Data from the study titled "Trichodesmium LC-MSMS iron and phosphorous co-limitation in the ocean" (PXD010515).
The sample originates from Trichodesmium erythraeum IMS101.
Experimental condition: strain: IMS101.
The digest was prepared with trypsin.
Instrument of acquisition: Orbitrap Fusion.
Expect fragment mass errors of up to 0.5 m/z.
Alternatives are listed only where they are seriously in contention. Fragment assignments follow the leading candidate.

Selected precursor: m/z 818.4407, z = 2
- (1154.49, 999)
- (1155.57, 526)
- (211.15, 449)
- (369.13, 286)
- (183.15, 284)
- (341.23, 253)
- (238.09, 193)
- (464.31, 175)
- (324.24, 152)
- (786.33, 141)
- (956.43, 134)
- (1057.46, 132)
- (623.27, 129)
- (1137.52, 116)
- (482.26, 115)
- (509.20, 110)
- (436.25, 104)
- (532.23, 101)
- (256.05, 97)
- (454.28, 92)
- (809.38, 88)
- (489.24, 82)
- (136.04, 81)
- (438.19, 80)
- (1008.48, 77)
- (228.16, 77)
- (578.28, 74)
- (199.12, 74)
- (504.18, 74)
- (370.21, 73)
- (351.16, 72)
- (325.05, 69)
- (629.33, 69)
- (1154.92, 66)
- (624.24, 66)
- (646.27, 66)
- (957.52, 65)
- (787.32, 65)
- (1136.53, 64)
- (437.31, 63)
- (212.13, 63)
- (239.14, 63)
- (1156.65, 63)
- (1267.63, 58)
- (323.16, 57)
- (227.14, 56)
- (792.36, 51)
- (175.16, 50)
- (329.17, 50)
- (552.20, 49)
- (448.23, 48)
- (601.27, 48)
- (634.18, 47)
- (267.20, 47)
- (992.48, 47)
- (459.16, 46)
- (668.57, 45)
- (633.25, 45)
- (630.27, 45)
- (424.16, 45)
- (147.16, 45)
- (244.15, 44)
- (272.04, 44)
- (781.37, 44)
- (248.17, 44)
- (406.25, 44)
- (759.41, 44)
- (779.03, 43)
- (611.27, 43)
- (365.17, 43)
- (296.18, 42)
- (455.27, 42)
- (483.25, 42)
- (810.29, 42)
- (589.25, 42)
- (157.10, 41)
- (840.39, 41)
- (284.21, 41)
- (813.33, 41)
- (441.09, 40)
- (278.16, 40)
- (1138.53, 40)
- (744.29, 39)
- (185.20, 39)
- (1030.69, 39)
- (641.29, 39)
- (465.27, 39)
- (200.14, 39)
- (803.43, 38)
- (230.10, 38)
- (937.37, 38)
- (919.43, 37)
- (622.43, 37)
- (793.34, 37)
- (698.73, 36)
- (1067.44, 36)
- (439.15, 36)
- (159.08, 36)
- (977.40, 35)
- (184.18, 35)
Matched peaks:
136.04: immonium Y
147.16: y1
159.08: b2
228.16: a3
238.09: b3-H2O
256.05: b3
329.17: y3-NH3
341.23: a4
351.16: b4-H2O
369.13: b4
370.21: b4 iso1
454.28: a5
464.31: b5-H2O
465.27: b5-H2O iso1
482.26: b5
483.25: b5 iso1
509.20: y4
623.27: y5
624.24: y5 iso1
786.33: y6
787.32: y6 iso1
809.38: precursor-H2O²⁺
956.43: y8
957.52: y8 iso1
1057.46: y9
1136.53: y10-H2O
1137.52: y10-NH3
1138.53: y10-NH3 iso1
1154.49: y10
1267.63: y11
Peptide candidates:
1) GTPLLPTGLYNYQAK, 99%
Modified residues: none
Chemical formula: C76H118N18O22
Calculated mass: 1634.8668 Da
Bond coverage: 10 of 14
From protein: Nitroreductase domain-containing protein (Tery_4337, Q10WP5)
Protein's organism: Trichodesmium erythraeum